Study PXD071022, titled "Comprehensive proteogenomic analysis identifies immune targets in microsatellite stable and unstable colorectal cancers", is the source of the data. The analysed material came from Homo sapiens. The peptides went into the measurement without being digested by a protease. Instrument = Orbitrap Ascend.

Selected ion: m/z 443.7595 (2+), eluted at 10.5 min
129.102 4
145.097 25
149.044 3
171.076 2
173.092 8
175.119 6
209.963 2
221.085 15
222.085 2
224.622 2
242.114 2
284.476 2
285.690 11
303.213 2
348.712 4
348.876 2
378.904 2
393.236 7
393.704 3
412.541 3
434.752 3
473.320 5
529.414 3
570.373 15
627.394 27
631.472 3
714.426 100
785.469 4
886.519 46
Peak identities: 145.097 (a2+); 173.092 (b2+); 175.119 (y1+); 242.114 (b3-H2O+); 285.690 (y5++); 303.213 (y2+); 348.712 (y7-H2O++); 393.236 (y8++); 434.752 (precursor-H2O++); 473.320 (y4+); 570.373 (y5+); 627.394 (y6+); 714.426 (y7+); 785.469 (y8+)
ID: TASGPAVKR
Assignment confidence: 99%
Mods: none
Formula: C37H67N13O12
Calculated monoisotopic mass: 885.5032 Da
Error: +1.4 ppm
Protein match: L-amino-acid oxidase (IL4I1, Q96RQ9)
Taxon: Homo sapiens